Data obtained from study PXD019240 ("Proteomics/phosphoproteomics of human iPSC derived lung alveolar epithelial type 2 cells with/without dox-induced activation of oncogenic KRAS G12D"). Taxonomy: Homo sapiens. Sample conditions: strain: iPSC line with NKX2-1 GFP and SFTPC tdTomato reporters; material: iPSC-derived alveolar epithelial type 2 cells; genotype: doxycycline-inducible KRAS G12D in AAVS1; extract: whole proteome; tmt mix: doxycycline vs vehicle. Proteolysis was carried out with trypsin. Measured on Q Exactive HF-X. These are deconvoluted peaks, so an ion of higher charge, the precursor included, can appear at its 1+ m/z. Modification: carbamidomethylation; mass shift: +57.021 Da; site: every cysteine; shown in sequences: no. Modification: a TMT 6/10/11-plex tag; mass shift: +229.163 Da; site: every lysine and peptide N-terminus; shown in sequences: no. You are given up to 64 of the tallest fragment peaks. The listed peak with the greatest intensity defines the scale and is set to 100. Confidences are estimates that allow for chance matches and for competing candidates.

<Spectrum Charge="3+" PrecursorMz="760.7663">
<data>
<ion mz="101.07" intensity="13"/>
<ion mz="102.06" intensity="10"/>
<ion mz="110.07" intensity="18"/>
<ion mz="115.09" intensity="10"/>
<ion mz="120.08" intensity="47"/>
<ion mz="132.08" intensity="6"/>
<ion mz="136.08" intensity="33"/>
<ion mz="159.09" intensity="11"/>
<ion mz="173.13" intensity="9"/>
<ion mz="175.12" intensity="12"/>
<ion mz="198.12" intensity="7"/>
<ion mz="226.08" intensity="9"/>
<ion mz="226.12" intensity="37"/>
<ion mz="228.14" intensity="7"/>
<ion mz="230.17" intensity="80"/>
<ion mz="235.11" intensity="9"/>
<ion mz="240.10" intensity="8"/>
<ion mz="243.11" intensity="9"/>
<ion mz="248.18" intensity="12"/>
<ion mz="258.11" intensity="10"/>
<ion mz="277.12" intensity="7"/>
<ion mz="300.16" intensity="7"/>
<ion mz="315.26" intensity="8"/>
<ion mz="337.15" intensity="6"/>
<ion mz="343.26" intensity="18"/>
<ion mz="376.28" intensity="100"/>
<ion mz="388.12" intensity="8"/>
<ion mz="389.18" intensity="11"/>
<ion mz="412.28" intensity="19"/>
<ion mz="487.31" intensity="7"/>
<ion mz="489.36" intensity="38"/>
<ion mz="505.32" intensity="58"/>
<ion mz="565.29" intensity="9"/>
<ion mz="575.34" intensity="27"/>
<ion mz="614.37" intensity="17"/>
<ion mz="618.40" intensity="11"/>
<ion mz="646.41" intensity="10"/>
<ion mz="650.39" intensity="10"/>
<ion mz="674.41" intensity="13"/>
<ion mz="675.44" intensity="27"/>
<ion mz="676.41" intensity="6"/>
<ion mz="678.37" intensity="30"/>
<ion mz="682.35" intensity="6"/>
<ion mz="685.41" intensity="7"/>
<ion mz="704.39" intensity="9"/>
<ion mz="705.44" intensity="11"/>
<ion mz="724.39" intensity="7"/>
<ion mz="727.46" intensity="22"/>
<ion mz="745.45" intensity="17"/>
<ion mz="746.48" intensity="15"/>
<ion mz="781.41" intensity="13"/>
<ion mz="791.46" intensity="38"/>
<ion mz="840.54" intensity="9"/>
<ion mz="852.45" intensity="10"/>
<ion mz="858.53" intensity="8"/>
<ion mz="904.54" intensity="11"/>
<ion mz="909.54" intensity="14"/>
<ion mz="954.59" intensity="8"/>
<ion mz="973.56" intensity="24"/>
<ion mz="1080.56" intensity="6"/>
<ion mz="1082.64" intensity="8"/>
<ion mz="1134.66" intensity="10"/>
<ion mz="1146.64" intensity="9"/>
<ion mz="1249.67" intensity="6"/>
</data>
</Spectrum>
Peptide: M[Oxidation]STLLINQPQYAWLK
Chance of being right: 0.99
Mods: oxidation on M1
Explained intensity: 48%
Backbone bonds with an ion: 10 of 14
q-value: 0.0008
Source protein: Alpha-aminoadipic semialdehyde dehydrogenase (ALDH7A1, P49419)
Protein positions: 29-43
Taxon: Homo sapiens
Neutral mass: 2279.277 Da
Stretches of unproven order: M1-T3, N7-Q8, P9-Q10
Fragment assignments: 101.07: imm. Q; 136.08: imm. Y; 159.09: imm. W; 230.17: cleaved tag; 376.28: y_1; 389.18: internal PQY; 489.36: y_2; 565.29: b_3; 614.37: b_4-CH4SO; 675.44: y_3; 678.37: b_4; 727.46: b_5-CH4SO; 746.48: y_4; 791.46: b_5; 840.54: b_6-CH4SO; 904.54: b_6; 909.54: y_5; 954.59: b_7-CH4SO; 1082.64: b_8-CH4SO; 1134.66: y_7; 1146.64: b_8